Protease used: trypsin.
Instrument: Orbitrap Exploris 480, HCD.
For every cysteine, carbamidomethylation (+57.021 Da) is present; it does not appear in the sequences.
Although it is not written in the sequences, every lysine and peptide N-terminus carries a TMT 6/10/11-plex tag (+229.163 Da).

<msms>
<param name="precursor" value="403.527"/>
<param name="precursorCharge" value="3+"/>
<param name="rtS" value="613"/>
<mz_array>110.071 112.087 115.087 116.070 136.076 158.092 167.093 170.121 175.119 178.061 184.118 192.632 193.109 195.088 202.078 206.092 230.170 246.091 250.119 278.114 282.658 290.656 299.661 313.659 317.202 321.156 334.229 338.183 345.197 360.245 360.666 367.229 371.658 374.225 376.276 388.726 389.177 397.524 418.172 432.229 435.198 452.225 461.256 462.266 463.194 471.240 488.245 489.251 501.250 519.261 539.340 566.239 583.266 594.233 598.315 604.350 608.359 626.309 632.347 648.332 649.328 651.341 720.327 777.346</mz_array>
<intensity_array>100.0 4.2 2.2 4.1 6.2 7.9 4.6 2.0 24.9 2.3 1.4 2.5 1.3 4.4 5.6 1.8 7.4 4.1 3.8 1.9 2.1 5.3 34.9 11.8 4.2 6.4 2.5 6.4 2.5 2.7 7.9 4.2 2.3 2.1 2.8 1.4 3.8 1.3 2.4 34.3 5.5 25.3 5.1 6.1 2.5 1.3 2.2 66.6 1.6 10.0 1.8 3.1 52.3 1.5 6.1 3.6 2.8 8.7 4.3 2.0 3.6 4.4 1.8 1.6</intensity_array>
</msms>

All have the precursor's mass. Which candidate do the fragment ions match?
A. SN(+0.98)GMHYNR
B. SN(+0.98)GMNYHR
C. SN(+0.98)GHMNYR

Candidate C.

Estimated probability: 0.99
Annotated peaks:
| m/z | ion |
|---|---|
| 110.071 | imm. H |
| 489.251 | b3 |
| 583.266 | y4 |
| 432.229 | b2 |
| 452.225 | y3 |
| 175.119 | y1 |
| 313.659 | b4++ |
| 626.309 | b4 |
| 158.092 | y1-NH3 |
| 360.666 | y5++ |
| 230.170 | whole tag |
| 321.156 | y2-NH3 |
| 338.183 | y2 |
| 136.076 | imm. Y |
| 598.315 | a4 |
| 435.198 | y3-NH3 |
| 461.256 | a3 |
| 167.093 | int(GH-CO) |
| 195.088 | int(GH) |
| 317.202 | b1 |
| 112.087 | imm. R-NH3 |
| 246.091 | int(MN) |
| 389.177 | y6++ |
| 250.119 | int(NY-CO) |
| 566.239 | y4-NH3 |
| 278.114 | int(NY) |
| 720.327 | y5 |
| 777.346 | y6 |
| 397.524 | parent-H2O+++ |
| 471.240 | b3-H2O |